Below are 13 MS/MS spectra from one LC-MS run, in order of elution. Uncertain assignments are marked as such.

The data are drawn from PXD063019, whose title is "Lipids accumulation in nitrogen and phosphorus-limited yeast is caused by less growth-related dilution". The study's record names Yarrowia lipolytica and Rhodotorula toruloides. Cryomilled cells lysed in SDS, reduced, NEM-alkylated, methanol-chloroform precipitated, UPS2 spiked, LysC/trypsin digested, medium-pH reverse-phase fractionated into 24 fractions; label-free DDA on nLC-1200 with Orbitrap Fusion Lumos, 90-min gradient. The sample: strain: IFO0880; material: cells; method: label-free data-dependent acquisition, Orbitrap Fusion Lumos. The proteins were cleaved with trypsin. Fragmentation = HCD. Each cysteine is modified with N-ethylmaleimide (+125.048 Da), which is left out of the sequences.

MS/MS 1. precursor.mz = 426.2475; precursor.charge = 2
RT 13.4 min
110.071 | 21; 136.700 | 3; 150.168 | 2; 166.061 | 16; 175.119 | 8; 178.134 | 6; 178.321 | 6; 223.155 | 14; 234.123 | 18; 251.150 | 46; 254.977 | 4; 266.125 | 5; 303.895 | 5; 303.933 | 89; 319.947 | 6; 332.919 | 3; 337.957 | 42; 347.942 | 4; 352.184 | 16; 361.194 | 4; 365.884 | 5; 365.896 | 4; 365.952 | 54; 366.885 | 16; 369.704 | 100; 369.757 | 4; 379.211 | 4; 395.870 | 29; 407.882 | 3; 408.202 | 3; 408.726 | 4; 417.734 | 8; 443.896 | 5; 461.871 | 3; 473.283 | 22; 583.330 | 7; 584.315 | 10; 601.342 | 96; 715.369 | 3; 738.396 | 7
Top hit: LHQNLAR
P(correct): 0.65
Observed mass: 850.480 Da
Labelled peaks: y1 (175.119) | y4 (473.283) | y5 (601.342) | y6 (738.396) | y6++ (369.704) | b2 (251.150) | b3 (379.211) | y5-NH3 (584.315) | b3-H2O (361.194) | a2 (223.155) | prec-NH3++ (417.734) | int HQ (266.125) | immonium H (110.071)

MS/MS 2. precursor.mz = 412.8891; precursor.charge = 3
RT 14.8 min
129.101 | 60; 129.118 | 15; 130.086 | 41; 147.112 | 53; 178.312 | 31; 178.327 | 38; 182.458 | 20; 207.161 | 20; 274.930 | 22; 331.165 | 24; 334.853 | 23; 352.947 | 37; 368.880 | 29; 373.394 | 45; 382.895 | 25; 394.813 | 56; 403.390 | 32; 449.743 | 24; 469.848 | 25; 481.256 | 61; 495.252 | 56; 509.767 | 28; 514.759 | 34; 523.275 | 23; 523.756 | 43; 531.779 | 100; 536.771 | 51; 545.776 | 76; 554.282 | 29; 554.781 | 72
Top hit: no peptide assigned
Observed mass: 1235.645 Da

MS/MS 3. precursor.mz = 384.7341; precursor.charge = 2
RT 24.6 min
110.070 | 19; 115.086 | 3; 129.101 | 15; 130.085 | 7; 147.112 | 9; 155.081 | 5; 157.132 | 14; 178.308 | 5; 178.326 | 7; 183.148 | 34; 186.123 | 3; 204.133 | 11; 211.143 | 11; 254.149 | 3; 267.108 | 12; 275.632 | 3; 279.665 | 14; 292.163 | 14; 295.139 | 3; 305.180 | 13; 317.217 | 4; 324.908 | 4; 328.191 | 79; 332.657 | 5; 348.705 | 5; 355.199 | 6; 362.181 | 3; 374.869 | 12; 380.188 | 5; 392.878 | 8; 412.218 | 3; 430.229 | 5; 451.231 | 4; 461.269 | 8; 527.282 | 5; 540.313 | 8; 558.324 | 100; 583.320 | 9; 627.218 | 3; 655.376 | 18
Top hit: LPPGVTGK
P(correct): 0.95
Molecular formula: C35H61N9O10 | Calculated mass: 767.4541 Da | Observed mass: 767.454 Da
Labelled peaks: y1 (147.112) | y2 (204.133) | y3 (305.180) | y5 (461.269) | y6 (558.324) | y6++ (279.665) | y7 (655.376) | y7++ (328.191) | b2 (211.143) | y1-H2O (129.101) | y1-NH3 (130.085) | y2-H2O (186.123) | y6-H2O (540.313) | a2 (183.148) | int PG (155.081) | int PGV (254.149) | int PGVTG (412.218)

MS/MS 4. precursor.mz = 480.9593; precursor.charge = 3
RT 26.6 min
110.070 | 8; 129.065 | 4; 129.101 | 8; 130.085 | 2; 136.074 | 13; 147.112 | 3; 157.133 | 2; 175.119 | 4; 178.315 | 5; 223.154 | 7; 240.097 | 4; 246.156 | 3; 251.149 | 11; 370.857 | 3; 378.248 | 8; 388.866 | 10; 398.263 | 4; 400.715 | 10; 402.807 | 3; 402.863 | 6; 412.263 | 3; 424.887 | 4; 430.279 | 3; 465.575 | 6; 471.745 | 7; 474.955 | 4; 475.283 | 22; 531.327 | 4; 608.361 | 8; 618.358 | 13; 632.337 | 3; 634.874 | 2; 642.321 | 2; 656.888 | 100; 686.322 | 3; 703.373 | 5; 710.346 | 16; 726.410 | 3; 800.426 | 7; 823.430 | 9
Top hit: KPLRQTVSTAALR
P(correct): 0.98
Molecular formula: C62H113N21O18 | Calculated mass: 1439.8572 Da | Observed mass: 1439.856 Da
Labelled peaks: y1 (175.119) | y4 (430.279) | y5 (531.327) | y6 (618.358) | y11++ (608.361) | y12++ (656.888) | b7++ (412.263) | prec-H2O+++ (474.955) | prec-NH3+++ (475.283)

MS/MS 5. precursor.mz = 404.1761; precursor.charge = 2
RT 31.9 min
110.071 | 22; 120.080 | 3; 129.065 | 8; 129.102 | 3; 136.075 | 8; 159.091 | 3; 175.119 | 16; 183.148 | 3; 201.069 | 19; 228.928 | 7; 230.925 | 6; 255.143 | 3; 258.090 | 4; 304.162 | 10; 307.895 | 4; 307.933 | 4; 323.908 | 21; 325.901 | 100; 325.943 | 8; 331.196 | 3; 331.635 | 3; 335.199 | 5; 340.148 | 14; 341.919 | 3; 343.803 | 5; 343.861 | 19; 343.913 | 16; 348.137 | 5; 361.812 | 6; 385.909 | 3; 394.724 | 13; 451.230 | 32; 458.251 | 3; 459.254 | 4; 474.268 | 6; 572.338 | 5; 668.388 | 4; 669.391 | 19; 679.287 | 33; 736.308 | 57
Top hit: no reliable match
Observed mass: 806.338 Da

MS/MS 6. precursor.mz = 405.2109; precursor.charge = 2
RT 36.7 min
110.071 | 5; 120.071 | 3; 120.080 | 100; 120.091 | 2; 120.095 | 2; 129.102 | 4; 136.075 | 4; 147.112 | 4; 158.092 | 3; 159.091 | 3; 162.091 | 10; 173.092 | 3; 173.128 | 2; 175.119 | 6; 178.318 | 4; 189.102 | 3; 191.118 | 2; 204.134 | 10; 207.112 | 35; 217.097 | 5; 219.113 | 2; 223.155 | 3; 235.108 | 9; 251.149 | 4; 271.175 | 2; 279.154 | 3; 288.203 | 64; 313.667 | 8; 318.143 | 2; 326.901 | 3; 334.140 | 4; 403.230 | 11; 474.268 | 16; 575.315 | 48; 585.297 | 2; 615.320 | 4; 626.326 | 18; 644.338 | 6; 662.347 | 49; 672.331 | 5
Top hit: FSTADLR
P(correct): 0.98
Molecular formula: C35H56N10O12 | Calculated mass: 808.4079 Da | Observed mass: 808.407 Da
Labelled peaks: y1 (175.119) | y2 (288.203) | y3 (403.230) | y4 (474.268) | y5 (575.315) | y6 (662.347) | b2 (235.108) | y1-NH3 (158.092) | y2-NH3 (271.175) | y5-H2O++ (279.154) | y6-H2O (644.338) | b2-H2O (217.097) | b3-H2O (318.143) | a2 (207.112) | int TA (173.092) | immonium F (120.080)

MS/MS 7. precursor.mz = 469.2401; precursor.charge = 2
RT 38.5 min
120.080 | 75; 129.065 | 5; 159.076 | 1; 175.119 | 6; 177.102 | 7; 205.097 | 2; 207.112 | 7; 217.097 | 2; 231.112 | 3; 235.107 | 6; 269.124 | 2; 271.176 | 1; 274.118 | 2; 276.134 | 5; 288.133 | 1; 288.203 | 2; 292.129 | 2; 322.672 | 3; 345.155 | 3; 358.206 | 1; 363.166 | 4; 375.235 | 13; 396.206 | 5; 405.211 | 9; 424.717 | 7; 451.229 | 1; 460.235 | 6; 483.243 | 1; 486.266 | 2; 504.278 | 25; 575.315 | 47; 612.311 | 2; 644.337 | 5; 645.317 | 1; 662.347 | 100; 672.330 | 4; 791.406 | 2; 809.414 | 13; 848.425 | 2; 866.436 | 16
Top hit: QFSTLADR
P(correct): 0.65
Observed mass: 936.466 Da
Labelled peaks: y1 (175.119) | y5 (575.315) | y6 (662.347) | y7 (809.414) | y7++ (405.211) | b2 (276.134) | b3 (363.166) | y6-H2O (644.337) | y6-NH3 (645.317) | y6-H2O++ (322.672) | y7-H2O (791.406) | y7-H2O++ (396.206) | b3-H2O (345.155) | prec-H2O++ (460.235) | int FS-CO (207.112) | int FS-H2O (217.097) | int FS (235.107) | immonium F (120.080)

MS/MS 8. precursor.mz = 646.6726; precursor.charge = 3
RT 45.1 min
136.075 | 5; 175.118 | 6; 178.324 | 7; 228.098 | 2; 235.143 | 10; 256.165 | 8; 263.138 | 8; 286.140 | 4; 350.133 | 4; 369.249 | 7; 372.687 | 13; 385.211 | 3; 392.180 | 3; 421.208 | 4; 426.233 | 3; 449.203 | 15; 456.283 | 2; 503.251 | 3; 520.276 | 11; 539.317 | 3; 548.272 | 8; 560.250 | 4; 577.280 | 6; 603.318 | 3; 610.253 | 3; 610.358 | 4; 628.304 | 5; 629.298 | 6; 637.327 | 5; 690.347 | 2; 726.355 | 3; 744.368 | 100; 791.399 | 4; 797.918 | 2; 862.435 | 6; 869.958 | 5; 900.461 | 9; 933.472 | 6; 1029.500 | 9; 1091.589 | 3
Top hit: unknown
Observed mass: 1936.996 Da

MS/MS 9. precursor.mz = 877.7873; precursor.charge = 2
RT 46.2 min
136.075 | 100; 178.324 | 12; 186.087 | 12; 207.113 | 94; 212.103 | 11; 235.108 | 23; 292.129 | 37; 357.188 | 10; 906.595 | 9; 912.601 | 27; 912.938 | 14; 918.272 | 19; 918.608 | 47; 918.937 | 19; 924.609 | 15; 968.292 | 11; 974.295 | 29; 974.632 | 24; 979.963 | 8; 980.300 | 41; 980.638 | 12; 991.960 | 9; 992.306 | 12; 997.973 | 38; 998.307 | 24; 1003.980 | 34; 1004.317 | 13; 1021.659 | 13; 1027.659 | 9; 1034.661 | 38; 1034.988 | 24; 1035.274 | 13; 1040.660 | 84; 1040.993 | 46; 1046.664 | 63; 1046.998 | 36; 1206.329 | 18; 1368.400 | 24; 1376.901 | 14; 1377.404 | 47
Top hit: unassigned
Observed mass: 1753.560 Da

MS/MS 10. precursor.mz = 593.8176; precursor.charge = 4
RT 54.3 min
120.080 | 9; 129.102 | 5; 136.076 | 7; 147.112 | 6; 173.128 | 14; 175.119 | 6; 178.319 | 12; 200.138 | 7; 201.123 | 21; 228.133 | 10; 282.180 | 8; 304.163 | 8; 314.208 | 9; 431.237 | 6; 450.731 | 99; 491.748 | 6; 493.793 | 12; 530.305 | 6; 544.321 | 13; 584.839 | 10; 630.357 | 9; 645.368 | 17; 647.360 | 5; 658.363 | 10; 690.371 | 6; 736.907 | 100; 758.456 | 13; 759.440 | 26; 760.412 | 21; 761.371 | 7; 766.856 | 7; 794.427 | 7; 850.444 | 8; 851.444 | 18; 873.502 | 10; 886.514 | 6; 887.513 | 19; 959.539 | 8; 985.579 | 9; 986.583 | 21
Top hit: unidentified
Observed mass: 2371.241 Da

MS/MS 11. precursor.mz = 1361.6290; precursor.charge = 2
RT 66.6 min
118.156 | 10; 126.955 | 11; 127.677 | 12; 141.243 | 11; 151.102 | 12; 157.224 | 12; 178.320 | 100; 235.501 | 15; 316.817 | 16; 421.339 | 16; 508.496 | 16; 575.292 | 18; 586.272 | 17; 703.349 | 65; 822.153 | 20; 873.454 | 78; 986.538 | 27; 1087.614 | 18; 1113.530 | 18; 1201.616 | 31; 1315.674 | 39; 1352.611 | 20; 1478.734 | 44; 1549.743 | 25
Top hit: not identified
Observed mass: 2721.243 Da

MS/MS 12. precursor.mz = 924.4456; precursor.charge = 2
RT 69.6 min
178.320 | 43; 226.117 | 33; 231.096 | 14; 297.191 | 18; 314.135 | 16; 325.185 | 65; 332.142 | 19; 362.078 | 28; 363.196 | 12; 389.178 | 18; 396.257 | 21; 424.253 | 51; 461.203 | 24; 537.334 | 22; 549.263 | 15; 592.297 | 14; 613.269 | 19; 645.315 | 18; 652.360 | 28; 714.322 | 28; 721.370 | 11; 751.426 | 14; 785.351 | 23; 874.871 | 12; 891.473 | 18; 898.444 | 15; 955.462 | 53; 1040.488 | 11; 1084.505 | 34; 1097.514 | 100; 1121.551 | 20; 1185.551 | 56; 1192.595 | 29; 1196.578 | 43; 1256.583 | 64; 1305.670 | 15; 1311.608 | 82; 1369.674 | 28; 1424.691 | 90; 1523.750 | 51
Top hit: none found
Observed mass: 1846.877 Da

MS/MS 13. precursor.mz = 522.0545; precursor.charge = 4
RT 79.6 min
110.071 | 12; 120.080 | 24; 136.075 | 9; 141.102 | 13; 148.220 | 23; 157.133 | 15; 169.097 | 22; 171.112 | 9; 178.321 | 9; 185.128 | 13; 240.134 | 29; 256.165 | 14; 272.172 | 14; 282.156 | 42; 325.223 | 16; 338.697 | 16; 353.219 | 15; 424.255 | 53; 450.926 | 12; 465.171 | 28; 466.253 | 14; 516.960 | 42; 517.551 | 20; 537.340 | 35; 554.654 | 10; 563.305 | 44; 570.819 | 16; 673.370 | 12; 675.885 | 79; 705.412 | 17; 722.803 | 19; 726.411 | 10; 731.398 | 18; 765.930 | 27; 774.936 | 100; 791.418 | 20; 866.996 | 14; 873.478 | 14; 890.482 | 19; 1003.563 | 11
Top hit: not identified
Observed mass: 2084.189 Da